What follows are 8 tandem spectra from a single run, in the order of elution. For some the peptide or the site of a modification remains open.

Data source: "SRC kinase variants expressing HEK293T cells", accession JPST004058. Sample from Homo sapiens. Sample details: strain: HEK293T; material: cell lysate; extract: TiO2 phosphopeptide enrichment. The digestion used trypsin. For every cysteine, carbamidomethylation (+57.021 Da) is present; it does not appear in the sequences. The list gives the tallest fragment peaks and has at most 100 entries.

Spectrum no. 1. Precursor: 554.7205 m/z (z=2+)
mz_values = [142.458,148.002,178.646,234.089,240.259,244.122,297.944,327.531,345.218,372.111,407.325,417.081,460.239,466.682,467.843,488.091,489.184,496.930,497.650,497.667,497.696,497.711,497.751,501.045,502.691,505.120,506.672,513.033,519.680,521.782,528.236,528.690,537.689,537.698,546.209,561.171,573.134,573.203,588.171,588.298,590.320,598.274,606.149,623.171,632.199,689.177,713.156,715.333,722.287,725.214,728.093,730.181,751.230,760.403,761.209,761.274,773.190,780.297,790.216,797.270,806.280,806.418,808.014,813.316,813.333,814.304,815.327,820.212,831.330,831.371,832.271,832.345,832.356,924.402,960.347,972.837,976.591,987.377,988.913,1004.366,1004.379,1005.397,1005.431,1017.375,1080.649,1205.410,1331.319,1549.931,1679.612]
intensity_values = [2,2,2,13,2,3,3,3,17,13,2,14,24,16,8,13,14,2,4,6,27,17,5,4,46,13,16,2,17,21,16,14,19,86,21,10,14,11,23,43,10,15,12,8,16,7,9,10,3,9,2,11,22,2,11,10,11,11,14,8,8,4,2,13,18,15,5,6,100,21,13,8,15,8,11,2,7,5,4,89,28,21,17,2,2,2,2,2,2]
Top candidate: NYY(ph)QDTPK 0.99
Calculated monoisotopic mass: 1107.4274 Da
Ions assigned:
ion	m/z
y3	345.218
y4	460.239
y7-NH3 2+	489.184
y7 2+	497.696
precursor-NH3 2+	546.209
internal Y(ph)QDT	588.171
y5	588.298
y6-H2O	813.316
y6-NH3	814.304
y6	831.330

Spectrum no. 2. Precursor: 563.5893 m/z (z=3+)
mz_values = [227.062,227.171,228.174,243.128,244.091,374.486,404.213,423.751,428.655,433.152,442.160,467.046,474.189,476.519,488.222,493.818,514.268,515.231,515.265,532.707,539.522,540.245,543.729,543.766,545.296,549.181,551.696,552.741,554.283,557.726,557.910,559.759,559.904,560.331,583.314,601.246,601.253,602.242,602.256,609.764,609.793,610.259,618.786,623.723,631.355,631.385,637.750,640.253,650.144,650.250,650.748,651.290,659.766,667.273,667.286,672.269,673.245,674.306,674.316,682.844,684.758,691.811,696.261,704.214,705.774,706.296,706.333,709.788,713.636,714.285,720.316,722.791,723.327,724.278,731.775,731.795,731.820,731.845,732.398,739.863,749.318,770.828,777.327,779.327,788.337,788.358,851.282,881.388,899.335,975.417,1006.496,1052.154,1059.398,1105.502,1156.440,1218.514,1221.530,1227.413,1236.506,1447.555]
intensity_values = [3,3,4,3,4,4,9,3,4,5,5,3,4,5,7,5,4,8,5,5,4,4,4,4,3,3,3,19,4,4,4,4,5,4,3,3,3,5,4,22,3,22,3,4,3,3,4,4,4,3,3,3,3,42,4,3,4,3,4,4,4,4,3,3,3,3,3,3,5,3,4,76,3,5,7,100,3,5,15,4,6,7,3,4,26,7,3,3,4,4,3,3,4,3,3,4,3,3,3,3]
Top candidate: LIEDNEY(ph)TAREGAK 0.99
Calculated monoisotopic mass: 1687.7454 Da
Ions assigned:
ion	m/z
b2	227.171
internal NE	244.091
y4	404.213
y8 2+	488.222
y9-H2O 2+	543.729
y9 2+	552.741
precursor-NH3 3+	557.910
y10-NH3 2+	601.246
y10 2+	609.764
y6	631.355
y11 2+	667.273
y12-H2O 2+	722.791
y12 2+	731.795
y7	732.398
y13-H2O 2+	779.327
y13 2+	788.337
y8	975.417
y10	1218.514

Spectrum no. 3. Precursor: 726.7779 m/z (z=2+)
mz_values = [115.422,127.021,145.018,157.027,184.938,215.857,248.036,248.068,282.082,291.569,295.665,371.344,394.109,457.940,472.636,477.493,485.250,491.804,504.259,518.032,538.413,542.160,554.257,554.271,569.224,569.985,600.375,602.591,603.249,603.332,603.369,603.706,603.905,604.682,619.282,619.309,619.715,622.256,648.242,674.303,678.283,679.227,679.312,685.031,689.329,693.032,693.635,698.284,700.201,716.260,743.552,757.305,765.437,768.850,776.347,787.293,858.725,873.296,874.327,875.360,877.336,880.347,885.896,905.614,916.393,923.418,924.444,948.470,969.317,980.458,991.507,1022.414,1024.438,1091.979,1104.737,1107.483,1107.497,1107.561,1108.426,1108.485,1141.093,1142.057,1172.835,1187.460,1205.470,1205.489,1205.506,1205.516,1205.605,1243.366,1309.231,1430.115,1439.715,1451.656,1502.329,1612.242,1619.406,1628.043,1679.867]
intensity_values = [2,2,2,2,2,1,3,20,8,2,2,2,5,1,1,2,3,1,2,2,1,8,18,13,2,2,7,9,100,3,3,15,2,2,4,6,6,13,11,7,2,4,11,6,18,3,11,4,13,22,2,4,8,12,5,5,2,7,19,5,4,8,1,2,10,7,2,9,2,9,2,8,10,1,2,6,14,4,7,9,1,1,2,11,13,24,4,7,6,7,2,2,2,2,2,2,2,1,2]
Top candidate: SCPSFSASS(ph)EGTR 0.35; or SCPSFSASSEGT(ph)R 0.35; or SCPSFSAS(ph)SEGTR 0.30
The fragments leave the site open.
Ions assigned for the leading candidate:
ion	m/z
b2	248.068
y11-H3PO4 2+	554.257
y11 2+	603.249
b6-H2O	648.242
y7-H3PO4	689.329
y6	716.260
y8-H3PO4	776.347
y7	787.293
y8	874.327
y9-H3PO4	923.418
y11-H3PO4	1107.497
y10	1108.426
y11-H2O	1187.460
y11	1205.489

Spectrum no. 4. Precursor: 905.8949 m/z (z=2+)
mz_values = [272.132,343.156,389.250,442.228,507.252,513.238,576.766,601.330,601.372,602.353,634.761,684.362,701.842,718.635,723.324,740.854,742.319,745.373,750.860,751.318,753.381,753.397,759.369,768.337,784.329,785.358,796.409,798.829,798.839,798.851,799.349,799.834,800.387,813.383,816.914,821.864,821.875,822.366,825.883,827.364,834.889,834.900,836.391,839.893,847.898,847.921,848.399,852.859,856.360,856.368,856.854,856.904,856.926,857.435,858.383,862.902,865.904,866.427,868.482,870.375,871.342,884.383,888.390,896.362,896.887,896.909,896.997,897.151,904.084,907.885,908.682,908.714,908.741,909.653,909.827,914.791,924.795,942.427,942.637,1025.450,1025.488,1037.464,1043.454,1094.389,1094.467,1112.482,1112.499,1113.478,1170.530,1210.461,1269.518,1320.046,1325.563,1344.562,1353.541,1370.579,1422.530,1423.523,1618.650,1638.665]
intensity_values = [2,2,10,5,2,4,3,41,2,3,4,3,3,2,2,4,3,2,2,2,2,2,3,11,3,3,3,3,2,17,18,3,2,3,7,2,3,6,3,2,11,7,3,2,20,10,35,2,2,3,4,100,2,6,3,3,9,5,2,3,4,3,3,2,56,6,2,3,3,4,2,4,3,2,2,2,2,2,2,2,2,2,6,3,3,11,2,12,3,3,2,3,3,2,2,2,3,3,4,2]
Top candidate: VDNLTY(ph)RTS(ph)PDTLR 0.98
Calculated monoisotopic mass: 1809.7700 Da
Ions assigned:
ion	m/z
y3	389.250
b4	442.228
y8 2+	513.238
y5	601.330
y9 2+	634.761
y6	768.337
y12 2+	798.839
y13 2+	856.360
y13 2+ iso1	856.854
precursor-H3PO4 2+	856.904
precursor-H2O 2+	896.887
b8-H2O	1025.450
y8	1025.488
b8	1043.454
b9-H3PO4	1112.482
b9-H3PO4 iso1	1113.478
y9-H3PO4	1170.530
b9	1210.461
b11	1422.530
b11 iso1	1423.523
b13-H2O	1618.650

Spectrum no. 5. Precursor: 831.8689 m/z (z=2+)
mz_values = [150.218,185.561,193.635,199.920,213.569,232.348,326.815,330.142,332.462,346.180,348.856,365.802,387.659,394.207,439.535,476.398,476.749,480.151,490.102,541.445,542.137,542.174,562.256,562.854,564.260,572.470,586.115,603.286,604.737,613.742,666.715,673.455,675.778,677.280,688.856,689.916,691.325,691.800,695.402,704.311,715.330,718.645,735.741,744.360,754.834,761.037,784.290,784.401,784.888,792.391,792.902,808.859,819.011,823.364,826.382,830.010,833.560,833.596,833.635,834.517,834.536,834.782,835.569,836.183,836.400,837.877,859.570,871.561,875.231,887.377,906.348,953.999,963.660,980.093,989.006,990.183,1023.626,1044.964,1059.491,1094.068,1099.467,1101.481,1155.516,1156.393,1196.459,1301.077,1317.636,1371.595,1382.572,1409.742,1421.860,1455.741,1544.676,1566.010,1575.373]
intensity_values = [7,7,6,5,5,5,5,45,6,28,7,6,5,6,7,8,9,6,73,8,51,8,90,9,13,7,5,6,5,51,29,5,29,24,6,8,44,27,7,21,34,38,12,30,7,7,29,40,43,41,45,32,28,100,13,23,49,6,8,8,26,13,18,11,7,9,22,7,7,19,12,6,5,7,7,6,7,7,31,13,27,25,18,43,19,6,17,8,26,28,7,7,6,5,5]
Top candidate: RGPGLY(ph)YVDSEGNR 0.55; or RGPGLYY(ph)VDSEGNR 0.35
The fragments leave the site open.
Ions assigned for the leading candidate:
ion	m/z
y3	346.180
y5	562.256
y6	677.280
precursor-NH3 2+	823.364
b7	887.377
b9	1101.481

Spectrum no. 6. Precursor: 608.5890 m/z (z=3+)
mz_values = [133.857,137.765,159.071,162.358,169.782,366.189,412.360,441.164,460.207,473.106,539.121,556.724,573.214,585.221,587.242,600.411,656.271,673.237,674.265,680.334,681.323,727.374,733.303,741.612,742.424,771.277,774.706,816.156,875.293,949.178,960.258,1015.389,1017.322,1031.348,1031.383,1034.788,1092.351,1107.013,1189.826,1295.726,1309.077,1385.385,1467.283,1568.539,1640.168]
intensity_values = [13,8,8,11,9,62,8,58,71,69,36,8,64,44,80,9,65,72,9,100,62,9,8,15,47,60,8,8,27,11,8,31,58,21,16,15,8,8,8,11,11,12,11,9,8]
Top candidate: GREDESY(ph)NISEVMSK 0.85
Calculated monoisotopic mass: 1822.7445 Da
Ions assigned:
ion	m/z
b5	587.242
b6-H2O	656.271
b6	674.265
y6	680.334
b8	1031.348

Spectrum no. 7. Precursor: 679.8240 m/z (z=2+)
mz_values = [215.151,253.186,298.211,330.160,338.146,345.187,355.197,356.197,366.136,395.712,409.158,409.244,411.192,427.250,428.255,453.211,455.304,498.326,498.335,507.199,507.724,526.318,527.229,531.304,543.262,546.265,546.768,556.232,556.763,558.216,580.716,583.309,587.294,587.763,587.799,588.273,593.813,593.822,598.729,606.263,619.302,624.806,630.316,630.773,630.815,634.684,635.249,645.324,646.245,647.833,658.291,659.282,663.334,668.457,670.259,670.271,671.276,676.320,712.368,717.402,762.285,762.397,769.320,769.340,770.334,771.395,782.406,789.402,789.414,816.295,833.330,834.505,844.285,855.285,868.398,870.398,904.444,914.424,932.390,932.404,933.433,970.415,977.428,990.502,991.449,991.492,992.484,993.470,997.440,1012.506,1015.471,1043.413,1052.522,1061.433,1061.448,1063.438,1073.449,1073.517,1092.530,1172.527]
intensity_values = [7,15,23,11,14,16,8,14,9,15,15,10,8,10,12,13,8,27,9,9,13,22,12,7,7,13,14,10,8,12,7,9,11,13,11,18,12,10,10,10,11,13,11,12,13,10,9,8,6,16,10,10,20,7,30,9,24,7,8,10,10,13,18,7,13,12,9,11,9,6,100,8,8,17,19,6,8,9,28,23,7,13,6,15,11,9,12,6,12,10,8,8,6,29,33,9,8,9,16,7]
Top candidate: IALY(ph)ETPTGWK 0.40; or IALYET(ph)PTGWK 0.35; or IALYETPT(ph)GWK 0.10
The fragments leave the site open.
Ions assigned for the leading candidate:
ion	m/z
b3	298.211
y6 2+	345.187
y9 2+	587.763
b7	868.398
y8-H2O	1043.413
y8	1061.433

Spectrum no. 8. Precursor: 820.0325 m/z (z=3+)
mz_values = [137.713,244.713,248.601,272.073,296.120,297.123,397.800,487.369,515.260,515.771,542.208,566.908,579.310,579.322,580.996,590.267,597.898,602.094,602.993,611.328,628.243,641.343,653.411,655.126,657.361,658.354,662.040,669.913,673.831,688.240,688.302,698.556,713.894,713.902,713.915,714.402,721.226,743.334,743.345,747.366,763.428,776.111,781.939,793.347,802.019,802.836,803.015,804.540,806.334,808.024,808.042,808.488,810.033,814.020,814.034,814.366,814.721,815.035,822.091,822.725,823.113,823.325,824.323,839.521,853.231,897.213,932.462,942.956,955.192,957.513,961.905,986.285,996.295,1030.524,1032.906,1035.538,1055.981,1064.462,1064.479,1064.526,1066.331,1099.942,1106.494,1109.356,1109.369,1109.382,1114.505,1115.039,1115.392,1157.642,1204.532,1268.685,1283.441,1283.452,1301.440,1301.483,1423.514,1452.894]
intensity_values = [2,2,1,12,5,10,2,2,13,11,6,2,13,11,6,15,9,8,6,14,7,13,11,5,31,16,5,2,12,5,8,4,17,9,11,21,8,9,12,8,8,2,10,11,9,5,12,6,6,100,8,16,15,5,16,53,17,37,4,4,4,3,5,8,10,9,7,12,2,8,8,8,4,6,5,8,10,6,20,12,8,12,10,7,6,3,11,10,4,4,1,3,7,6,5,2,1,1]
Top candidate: ETTY(ph)Y(ph)DVLGVKPNATQEELK 0.75; or ETT(ph)Y(ph)YDVLGVKPNATQEELK 0.05
The fragments leave the site open.
Ions assigned for the leading candidate:
ion	m/z
y9 2+	515.260
y10 2+	579.310
y12 2+	657.361
y13 2+	713.902
y18 3+	743.334
y14 2+	763.428
precursor-H2O 3+	814.034
precursor-NH3 3+	814.366
y8	932.462
b16-H2O 2+	961.905
b18 2+	1099.942
y18 2+	1114.505
b10-H2O	1283.452
b10	1301.483